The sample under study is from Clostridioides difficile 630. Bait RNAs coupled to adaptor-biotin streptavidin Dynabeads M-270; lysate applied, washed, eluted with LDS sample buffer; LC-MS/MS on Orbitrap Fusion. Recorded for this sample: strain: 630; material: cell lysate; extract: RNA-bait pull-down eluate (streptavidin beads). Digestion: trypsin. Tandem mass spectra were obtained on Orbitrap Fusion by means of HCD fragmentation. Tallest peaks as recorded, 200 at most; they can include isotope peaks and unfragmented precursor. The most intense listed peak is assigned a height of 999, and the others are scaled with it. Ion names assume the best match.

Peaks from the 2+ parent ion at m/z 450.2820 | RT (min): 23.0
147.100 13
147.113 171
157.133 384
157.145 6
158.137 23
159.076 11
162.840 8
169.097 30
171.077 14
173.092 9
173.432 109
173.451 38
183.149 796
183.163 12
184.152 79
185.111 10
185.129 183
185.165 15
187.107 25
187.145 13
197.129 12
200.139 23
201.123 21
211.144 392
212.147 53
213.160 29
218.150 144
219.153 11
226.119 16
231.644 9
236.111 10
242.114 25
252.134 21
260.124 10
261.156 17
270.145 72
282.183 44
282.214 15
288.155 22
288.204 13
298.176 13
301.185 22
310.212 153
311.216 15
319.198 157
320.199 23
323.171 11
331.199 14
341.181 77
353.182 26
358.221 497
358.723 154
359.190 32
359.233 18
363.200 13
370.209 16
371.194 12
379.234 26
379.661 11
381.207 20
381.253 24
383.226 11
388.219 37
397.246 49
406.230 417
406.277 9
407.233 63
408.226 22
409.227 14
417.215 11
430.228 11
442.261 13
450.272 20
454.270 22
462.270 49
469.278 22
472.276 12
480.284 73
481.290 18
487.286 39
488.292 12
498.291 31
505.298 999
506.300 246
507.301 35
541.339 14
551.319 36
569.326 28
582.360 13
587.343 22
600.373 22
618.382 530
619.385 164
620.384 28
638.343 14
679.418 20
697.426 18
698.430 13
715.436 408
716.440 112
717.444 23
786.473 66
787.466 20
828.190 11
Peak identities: 147.113 y1; 218.150 y2; 319.198 y3; 406.230 y4; 505.298 y5; 618.382 y6; 715.436 y7; 358.221 y7++; 786.473 y8; 185.129 b2; 282.183 b3; 200.139 y2-H2O; 201.123 y2-NH3; 301.185 y3-H2O; 388.219 y4-H2O; 487.286 y5-H2O; 600.373 y6-H2O; 697.426 y7-H2O; 157.133 a2; 169.097 int. AP; 173.092 int. TA; 183.149 int. PI-CO; 185.165 int. IV-CO; 187.107 int. VS; 211.144 int. PI; 213.160 int. IV; 242.114 int. STA-H2O; 260.124 int. STA; 270.145 int. VST-H2O; 288.155 int. VST; 310.212 int. PIV; 359.190 int. VSTA; 397.246 int. PIVS; 498.291 int. PIVST; 569.326 int. PIVSTA; 158.137 a2 iso1; 184.152 int. PI-CO iso1; 212.147 int. PI iso1; 219.153 y2 iso1; 311.216 int. PIV iso1; 320.199 y3 iso1; 358.723 y7++ iso1; 407.233 y4 iso1; 488.292 y5-H2O iso1; 506.300 y5 iso1; 507.301 y5 iso2; 619.385 y6 iso1; 620.384 y6 iso2; 698.430 y7-H2O iso1; 716.440 y7 iso1; 717.444 y7 iso2
Peptide: IAPIVSTAK, probability 0.99
Mass error: +0.8 ppm | Bond coverage: 8 of 8 | Source protein: Probable nitronate monooxygenase (CD630_21200, Q185Q7) | Protein positions: 130-138 | Organism: Clostridioides difficile | Order not fixed by the main ion series: none